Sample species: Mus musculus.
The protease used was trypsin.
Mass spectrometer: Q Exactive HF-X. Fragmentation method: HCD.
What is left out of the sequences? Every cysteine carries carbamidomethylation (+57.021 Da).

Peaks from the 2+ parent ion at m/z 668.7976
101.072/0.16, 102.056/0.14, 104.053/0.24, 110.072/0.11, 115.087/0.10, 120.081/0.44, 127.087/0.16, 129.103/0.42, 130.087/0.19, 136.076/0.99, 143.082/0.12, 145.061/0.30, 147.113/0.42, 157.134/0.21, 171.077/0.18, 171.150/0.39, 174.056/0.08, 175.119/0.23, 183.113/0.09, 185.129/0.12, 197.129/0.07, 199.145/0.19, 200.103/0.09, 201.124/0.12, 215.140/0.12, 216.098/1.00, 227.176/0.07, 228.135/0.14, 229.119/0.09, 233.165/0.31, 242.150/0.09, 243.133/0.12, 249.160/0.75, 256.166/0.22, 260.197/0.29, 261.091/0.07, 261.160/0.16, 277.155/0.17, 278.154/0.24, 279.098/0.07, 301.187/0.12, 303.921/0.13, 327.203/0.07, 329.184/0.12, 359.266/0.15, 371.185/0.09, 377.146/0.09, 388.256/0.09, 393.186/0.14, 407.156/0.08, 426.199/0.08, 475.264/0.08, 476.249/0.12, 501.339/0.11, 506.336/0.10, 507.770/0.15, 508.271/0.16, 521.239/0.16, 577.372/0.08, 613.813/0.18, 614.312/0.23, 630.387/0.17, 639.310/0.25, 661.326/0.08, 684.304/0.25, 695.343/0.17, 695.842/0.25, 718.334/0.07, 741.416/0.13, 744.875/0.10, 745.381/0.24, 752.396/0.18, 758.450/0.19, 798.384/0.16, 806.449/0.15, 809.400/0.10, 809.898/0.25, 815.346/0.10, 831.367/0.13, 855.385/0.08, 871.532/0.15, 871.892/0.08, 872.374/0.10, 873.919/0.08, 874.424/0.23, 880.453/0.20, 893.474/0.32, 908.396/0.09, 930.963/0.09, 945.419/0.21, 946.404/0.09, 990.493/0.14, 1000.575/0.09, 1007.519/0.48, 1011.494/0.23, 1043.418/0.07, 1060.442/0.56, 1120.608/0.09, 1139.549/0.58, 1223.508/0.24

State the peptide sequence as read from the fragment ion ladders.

Precursor: m/z 668.7976; charge: 2+; neutral mass: 1335.581 Da.

The y series is read from the C-terminus and starts from water plus a proton (19.018):
y1 147.113: +128.095 = K
y2 278.154: +131.041 = M
y4 521.239: +243.085 = a gap, perhaps D + Q, or E + N, or G + W
y5 684.304: +163.065 = Y
y6 831.367: +147.063 = F
y7 945.419: +114.052 = N
y8 1060.442: +115.023 = D
y9 1223.508: +163.066 = Y
Interval from the last y ion to the full peptide (MH+): 113.08 = L/I

The steps fix LYDNFY{243.085}MK, where a mass stands for residues that they leave open. I and L are not distinguished.

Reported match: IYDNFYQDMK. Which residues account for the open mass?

Gap 243.085 -> QD (243.086)
Whole peptide: calculated 1335.581 Da, measured 1335.581.

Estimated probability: 0.99
Fragment assignments: y(1) 147.113; y(2) 278.154; y(4) 521.239; y(5) 684.304; y(6) 831.367; y(7) 945.419; y(8) 1060.442; y(9) 1223.508; b(2) 277.155; y(1)-H2O 129.103; y(1)-NH3 130.087; y(8)-NH3 1043.418; a(2) 249.160; int. DNF 377.146; int. YQD 407.156; Q immonium 101.072; M immonium 104.053; F immonium 120.081; Y immonium 136.076
Probably co-isolated: SGALNSNDAFVLK/2 at m/z 668.35, with b(2) 145.061; b(3) 216.098; y(2) 260.197; b(4) 329.184; y(3) 359.266; y(4) 506.336; y(5) 577.372; y(8) 893.474; y(9) 1007.519; y(10) 1120.608